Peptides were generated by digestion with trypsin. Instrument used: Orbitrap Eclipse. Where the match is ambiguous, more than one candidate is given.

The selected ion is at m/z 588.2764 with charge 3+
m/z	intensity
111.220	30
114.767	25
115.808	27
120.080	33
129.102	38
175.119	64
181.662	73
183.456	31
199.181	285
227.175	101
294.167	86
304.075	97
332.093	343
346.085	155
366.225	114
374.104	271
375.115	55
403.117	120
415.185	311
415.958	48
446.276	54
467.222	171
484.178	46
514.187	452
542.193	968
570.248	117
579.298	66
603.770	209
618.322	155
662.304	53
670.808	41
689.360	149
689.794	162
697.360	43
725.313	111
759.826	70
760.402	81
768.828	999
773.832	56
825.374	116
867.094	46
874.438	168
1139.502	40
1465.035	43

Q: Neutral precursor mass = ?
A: Neutral mass = 3 × (m/z − 1.00728) = 1761.807 Da.

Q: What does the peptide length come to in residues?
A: It contains 16 residues.

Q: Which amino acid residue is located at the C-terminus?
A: That is arginine (R).

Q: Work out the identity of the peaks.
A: y1 = 175.119; y5 = 662.304; y7²⁺ = 467.222; y10²⁺ = 603.770; y12²⁺ = 689.794; y13²⁺ = 725.313; y14²⁺ = 768.828; y15²⁺ = 825.374; b2 = 227.175; y14-H2O²⁺ = 759.826; b8-H2O = 697.360; a2 = 199.181

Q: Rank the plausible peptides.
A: LLSAGDSADRDQAC[Carbamidomethyl]QR (0.99)